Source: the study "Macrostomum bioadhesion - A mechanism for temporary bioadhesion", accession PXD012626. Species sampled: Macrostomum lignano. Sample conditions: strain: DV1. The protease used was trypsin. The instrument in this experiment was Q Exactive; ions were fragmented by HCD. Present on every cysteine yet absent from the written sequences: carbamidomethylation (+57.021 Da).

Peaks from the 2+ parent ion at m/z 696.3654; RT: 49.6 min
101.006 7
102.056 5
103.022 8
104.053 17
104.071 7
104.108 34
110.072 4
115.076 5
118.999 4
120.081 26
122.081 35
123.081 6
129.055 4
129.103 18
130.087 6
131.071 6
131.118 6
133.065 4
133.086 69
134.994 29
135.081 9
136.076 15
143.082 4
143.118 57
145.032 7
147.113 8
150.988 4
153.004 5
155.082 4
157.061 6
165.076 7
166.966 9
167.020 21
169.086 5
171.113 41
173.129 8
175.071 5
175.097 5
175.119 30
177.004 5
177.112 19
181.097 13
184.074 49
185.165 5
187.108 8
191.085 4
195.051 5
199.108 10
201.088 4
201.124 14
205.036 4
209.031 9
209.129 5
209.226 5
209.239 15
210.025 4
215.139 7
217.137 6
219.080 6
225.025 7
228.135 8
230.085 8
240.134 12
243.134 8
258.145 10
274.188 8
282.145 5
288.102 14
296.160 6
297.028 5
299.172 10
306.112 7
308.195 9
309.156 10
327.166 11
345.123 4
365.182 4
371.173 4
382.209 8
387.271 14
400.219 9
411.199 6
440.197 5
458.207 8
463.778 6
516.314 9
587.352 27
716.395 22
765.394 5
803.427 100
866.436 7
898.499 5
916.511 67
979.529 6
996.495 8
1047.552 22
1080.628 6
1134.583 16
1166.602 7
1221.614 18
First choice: GLSSMLSEAEIVR
Confidence: 0.99
Calculated monoisotopic mass: 1390.7126 Da
Bond coverage: 11 of 12
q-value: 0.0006
Fragment annotation:
803.427: y7
916.511: y8
143.118: a2
171.113: b2
175.119: y1
587.352: y5
1047.552: y9
716.395: y6
1221.614: y11
104.053: imm(M)
1134.583: y10
387.271: y3
288.102: int(SSM-H2O)
240.134: b3-H2O
327.166: b4-H2O
258.145: b3
516.314: y4
274.188: y2
458.207: b5-H2O
306.112: int(SSM)
102.056: imm(E)
898.499: y8-H2O